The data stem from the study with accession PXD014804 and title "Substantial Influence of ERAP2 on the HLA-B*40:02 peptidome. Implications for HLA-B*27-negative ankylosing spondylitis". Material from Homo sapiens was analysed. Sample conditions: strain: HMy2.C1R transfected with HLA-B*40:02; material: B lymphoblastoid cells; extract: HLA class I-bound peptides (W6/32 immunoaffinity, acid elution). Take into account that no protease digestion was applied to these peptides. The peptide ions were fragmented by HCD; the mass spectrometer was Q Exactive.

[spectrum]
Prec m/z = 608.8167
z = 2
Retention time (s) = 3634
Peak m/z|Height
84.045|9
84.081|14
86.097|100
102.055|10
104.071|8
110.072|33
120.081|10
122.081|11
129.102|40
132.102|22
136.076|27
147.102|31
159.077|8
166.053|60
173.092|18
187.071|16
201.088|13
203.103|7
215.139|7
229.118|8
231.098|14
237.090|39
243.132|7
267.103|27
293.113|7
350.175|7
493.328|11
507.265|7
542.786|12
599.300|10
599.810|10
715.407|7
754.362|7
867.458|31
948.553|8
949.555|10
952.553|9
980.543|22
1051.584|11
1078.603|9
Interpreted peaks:
84.05 immonium E-H2O
86.10 immonium L/I
102.06 a1
166.05 y1
173.09 y2-CH4SO
231.10 a2
237.09 y2
350.18 y3
599.81 prec-H2O^2+
867.46 b7
952.55 a8
980.54 b8
1051.58 b9
ID: EEREPLIIAM[+15.9949] (90%)
Modifications: oxidation on M10; Elemental formula: C52H89N13O18S; Monoisotopic mass: 1215.6169 Da; Bonds covered: 3 of 9